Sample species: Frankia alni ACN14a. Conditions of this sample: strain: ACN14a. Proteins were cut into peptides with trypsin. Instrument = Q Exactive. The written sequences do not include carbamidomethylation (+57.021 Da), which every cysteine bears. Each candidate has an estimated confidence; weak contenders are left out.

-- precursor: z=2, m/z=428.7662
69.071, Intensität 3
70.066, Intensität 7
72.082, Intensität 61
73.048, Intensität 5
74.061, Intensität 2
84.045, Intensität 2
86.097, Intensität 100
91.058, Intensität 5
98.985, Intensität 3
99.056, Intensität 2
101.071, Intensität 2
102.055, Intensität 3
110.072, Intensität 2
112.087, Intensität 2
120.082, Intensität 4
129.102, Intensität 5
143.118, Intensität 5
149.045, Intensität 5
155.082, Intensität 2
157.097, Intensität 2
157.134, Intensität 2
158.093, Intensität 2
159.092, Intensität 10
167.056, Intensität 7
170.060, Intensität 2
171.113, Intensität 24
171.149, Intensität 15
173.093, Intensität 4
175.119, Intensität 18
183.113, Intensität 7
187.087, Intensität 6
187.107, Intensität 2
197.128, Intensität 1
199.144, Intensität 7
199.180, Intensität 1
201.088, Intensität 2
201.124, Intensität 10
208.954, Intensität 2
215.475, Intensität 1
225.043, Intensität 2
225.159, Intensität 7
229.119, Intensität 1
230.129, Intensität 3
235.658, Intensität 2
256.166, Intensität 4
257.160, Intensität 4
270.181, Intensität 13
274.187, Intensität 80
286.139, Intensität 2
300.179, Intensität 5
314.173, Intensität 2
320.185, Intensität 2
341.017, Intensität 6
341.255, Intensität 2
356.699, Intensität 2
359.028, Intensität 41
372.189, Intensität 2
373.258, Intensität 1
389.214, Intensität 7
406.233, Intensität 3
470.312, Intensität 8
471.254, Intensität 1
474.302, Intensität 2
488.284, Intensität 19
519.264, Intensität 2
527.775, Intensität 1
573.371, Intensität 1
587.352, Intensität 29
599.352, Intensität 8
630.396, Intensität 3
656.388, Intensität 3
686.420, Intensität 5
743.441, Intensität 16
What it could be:
  IGVVVDVR, near certain, 99%
Modified residues: none | Chemical formula: C38H69N11O11 | Share of listed intensity explained: 67% | Bond coverage: 7 of 7 | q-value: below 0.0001 | Protein: Nucleotide-binding protein FRAAL4592 (FRAAL4592, Q0RH01) | Position in protein: 59-66 | Observed mass: 855.518 Da
Identified fragments: L/I immonium (86.097), y2 (274.187), V immonium (72.082), y5 (587.352), b2 (171.113), y4 (488.284), y1 (175.119), y7 (743.441), internal-VV-CO (171.149), b3 (270.181), y3 (389.214), internal-VV (199.144), internal-GV-CO (129.102), y6 (686.420), a2 (143.118), internal-GVV (256.166), y2-NH3 (257.160), internal-VVD (314.173), internal-GV (157.097), y3-NH3 (372.189), y1-NH3 (158.093), R-NH3 immonium (112.087), y4-NH3 (471.254)